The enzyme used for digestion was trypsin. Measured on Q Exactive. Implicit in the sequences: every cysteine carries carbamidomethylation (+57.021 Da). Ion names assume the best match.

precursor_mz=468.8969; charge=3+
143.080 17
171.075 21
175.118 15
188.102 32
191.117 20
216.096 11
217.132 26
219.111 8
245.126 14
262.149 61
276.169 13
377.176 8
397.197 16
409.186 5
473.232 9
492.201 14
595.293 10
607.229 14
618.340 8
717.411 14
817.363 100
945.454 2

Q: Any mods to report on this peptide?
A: No modifications to list.

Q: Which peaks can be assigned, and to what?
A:
y1 +R 175.118
y2 +S 262.149
y3 +D 377.176
y4 +D 492.201
y5 +D 607.229
y7 +PL 817.363
y7++ 409.186
y8 +K 945.454
y8++ 473.232
y10++ +PF 595.293
y10+++ 397.197
b2 +NT 216.096
y2-NH3 245.126
a2 188.102
int FK 276.169

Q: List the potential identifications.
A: NTPFKPLDDDSR (0.99)